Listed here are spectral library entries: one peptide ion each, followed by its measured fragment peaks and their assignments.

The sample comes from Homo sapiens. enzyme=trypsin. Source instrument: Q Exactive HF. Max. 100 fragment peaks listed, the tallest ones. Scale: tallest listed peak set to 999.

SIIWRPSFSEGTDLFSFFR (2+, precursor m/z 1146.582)
816.442: 999 = y6
175.119: 835 = y1
1476.722: 691 = b13
1636.773: 669 = y14
210.026: 500
656.390: 416 = b5
201.124: 398 = b2
1477.703: 368
233.098: 353
1384.845: 353
997.558: 283
173.129: 265 = a2
1379.663: 265
1378.676: 242
1089.540: 241 = y9
159.092: 231 = imm. W
1203.617: 221 = b10
288.203: 193
178.053: 179
1380.687: 171
305.161: 171 = y2-NH3
1471.750: 166
158.092: 151 = y1-NH3
1132.077: 151
1383.810: 151
322.187: 143 = y2
228.134: 142
232.116: 142
998.038: 131
203.118: 130
1470.775: 127
204.087: 125
215.138: 125
692.911: 123
314.208: 122 = b3
1137.568: 122 = precursor-H2O^2+
346.178: 117
326.163: 114
500.288: 114 = b4
226.118: 112
243.110: 112
1226.636: 108
242.150: 107
205.099: 107
227.176: 106 = internal II
1478.740: 105
197.129: 105
2119.074: 103
1124.585: 99
1101.565: 99
186.087: 99
1072.512: 97 = y9-NH3
1100.549: 96
988.543: 95
2118.035: 95 = b18
258.109: 95
875.479: 94
325.185: 93
1472.775: 92
1131.575: 89
1305.639: 88
272.173: 88
229.117: 86 = internal DL
1128.516: 85
262.154: 85
1444.691: 84
171.113: 84
1218.619: 83
175.106: 83
183.150: 82
578.298: 82
227.103: 82
1248.635: 81
1071.542: 79
169.134: 78
251.121: 78
979.481: 77
226.083: 77
244.165: 76
209.090: 74
556.293: 73 = y4
1260.665: 73
243.133: 73
1126.075: 73
1135.525: 72
981.446: 72
439.247: 72
260.198: 71
1129.553: 71
185.128: 70
187.072: 70 = internal EG
185.091: 69 = internal PS
186.125: 68
265.119: 68
254.151: 68
832.442: 67
931.468: 66 = y7
211.145: 65
240.134: 65
999.481: 64
Posterior probability: 0.99

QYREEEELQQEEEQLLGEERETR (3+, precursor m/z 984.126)
978.457: 999 = precursor-NH3^3+
978.134: 381 = precursor-H2O^3+
276.166: 177 = y2
210.025: 171
907.450: 140
972.462: 123 = y8-NH3
979.760: 108
1338.115: 100 = b21^2+
906.952: 95
1125.091: 90
972.773: 79
345.680: 76 = y5^2+
859.386: 71 = y7-NH3
226.154: 68
1012.515: 63
281.158: 55 = y4^2+
964.415: 55 = b7
615.826: 53 = y10^2+
1684.820: 53
980.006: 52
993.988: 52 = y16^2+
1006.518: 50
1333.624: 48 = b10
1058.507: 47 = y17^2+
1124.607: 46
680.346: 42 = y11^2+
1332.622: 42
970.437: 39
1217.597: 38
729.459: 38
784.362: 38
744.869: 37 = y12^2+
470.269: 37
1585.732: 36
980.249: 36
835.363: 36 = b6
1263.708: 35
1245.300: 35
1012.021: 34
960.120: 33
1077.482: 33 = b8
1123.036: 32 = y18^2+
1539.757: 32
1252.580: 31
1683.820: 31
784.876: 30
844.476: 30
793.376: 30
1089.565: 30
1389.616: 30
1813.886: 29
1584.738: 28
1187.548: 27 = y19^2+
1245.652: 27
706.312: 27 = b5
1088.557: 26
1205.556: 26 = b9
783.873: 26
959.441: 26
1120.564: 26
1106.541: 26
975.474: 25
1354.660: 25
987.490: 25
1462.666: 25 = b11
1207.577: 24
974.525: 24
1069.188: 24
964.783: 23
684.328: 23
954.451: 22
843.433: 22
367.233: 22
1107.072: 22
1591.688: 22 = b12
1721.747: 21
937.453: 21 = y15^2+
925.398: 21
1397.634: 21
438.710: 21 = y7^2+
728.857: 21
258.108: 20 = internal QE
619.810: 20
948.803: 20
1388.626: 20 = b22^2+
225.098: 19
629.318: 19
488.320: 19
240.098: 19 = internal QE-H2O
963.791: 19
719.845: 19
464.245: 19
1324.114: 19
1666.806: 19
436.289: 18
1085.548: 18 = y9-NH3
1238.614: 18
876.418: 18 = y7
693.340: 18
810.392: 18
Posterior probability: 0.99

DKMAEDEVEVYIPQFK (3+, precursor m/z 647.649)
519.292: 999 = y4
227.175: 719
210.025: 561
136.076: 419 = imm. Y
870.434: 419
199.180: 418
969.504: 397
173.128: 360
652.312: 351
201.123: 280
1094.552: 279
795.439: 271 = y6
1068.572: 254
819.316: 250 = b7
1047.426: 233 = b9
765.396: 222
226.118: 200 = b2-H2O
326.243: 182
632.377: 176 = y5
294.180: 140 = y2
185.129: 137
229.118: 133
878.482: 124
918.389: 123 = b8
175.119: 123
894.512: 114 = y7
171.149: 113
157.133: 109
147.113: 108 = y1
178.053: 105
373.187: 96 = internal PQF
361.070: 93
980.508: 90
1023.551: 87 = y8
690.277: 87 = b6
1146.491: 85 = b10
450.272: 83
1093.592: 79
766.387: 78
217.082: 78
755.412: 77
399.184: 75
502.278: 73
330.165: 73
303.208: 72
752.389: 72
1007.526: 70
204.086: 69
249.160: 68
684.367: 63
726.383: 63
667.310: 61
204.134: 61
595.292: 60
211.009: 59
865.474: 58
362.078: 57
185.165: 54
183.113: 54
512.270: 54
526.759: 53
575.251: 52 = b5
199.144: 52
366.177: 51
568.239: 49
213.160: 47
260.149: 47 = y4^2+
879.466: 47
801.311: 47 = b7-H2O
613.337: 46
510.269: 45
227.102: 45 = b2-NH3
413.240: 45
767.368: 44
768.384: 44
735.389: 43
827.372: 43
245.076: 42
1181.660: 41
623.354: 40
263.138: 40
187.144: 37
235.108: 36
235.143: 35
800.378: 35
996.497: 35
212.021: 35
839.477: 35
566.329: 35
639.328: 35
244.129: 34 = b2
277.154: 34 = y2-NH3
281.222: 34
410.164: 34 = b7^2+
335.175: 34
189.087: 34
625.349: 34
1052.516: 33
417.197: 33
862.441: 32
Posterior probability: 0.99